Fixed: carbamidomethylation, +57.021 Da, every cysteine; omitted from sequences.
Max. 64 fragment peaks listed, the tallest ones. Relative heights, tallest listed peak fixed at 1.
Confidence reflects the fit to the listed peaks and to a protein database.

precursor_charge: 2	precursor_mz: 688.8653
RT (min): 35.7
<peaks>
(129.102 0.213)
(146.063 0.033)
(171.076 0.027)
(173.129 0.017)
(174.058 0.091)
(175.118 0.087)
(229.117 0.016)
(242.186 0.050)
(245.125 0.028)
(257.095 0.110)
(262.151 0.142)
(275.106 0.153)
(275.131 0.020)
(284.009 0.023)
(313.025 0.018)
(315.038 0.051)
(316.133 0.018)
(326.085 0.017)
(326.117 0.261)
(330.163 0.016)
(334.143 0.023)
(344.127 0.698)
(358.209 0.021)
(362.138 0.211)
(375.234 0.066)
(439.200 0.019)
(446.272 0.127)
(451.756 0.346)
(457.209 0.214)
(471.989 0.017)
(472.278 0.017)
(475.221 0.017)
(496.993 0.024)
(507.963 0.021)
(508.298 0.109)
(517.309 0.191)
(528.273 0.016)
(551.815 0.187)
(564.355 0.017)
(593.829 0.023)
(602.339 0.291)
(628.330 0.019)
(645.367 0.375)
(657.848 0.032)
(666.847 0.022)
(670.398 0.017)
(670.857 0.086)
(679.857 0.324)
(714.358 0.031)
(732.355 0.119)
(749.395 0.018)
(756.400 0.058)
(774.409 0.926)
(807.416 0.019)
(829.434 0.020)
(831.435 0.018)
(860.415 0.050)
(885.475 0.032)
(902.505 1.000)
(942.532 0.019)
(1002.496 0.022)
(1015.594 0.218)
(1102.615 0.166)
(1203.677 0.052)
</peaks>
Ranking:
1. [Acetyl]-MTSIKEQAAISR [firm, 99%]
Formula: C57H101N17O20S; Monoisotopic mass: 1375.7130 Da; Error: +2.2 ppm; Matched intensity: 85%; Species: Homo sapiens
Fragment annotation:
<peaks>
(129.102 0.213) ?
(146.063 0.033) a1+
(171.076 0.027) ?
(173.129 0.017) ?
(174.058 0.091) b1+
(175.118 0.087) y1+
(229.117 0.016) ?
(242.186 0.050) int IK
(245.125 0.028) y2-NH3+
(257.095 0.110) b2-H2O+
(262.151 0.142) y2+
(275.106 0.153) b2+
(275.131 0.020) ?
(284.009 0.023) ?
(313.025 0.018) ?
(315.038 0.051) ?
(316.133 0.018) ?
(326.085 0.017) ?
(326.117 0.261) ?
(330.163 0.016) ?
(334.143 0.023) a3+
(344.127 0.698) b3-H2O+
(358.209 0.021) y3-NH3+
(362.138 0.211) b3+
(375.234 0.066) y3+
(439.200 0.019) ?
(446.272 0.127) y4+
(451.756 0.346) y8++
(457.209 0.214) b4-H2O+
(471.989 0.017) ?
(472.278 0.017) ?
(475.221 0.017) b4+
(496.993 0.024) ?
(507.963 0.021) ?
(508.298 0.109) y9++
(517.309 0.191) y5+
(528.273 0.016) ?
(551.815 0.187) y10++
(564.355 0.017) ?
(593.829 0.023) y11-NH3++
(602.339 0.291) y11++
(628.330 0.019) ?
(645.367 0.375) y6+
(657.848 0.032) ?
(666.847 0.022) ?
(670.398 0.017) ?
(670.857 0.086) ?
(679.857 0.324) p-H2O++
(714.358 0.031) ?
(732.355 0.119) b6+
(749.395 0.018) ?
(756.400 0.058) y7-H2O+
(774.409 0.926) y7+
(807.416 0.019) ?
(829.434 0.020) ?
(831.435 0.018) ?
(860.415 0.050) b7+
(885.475 0.032) y8-NH3+
(902.505 1.000) y8+
(942.532 0.019) ?
(1002.496 0.022) b9+
(1015.594 0.218) y9+
(1102.615 0.166) y10+
(1203.677 0.052) y11+
</peaks>

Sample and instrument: The sample derives from Homo sapiens. enzyme=trypsin. Fragment ions were generated by HCD.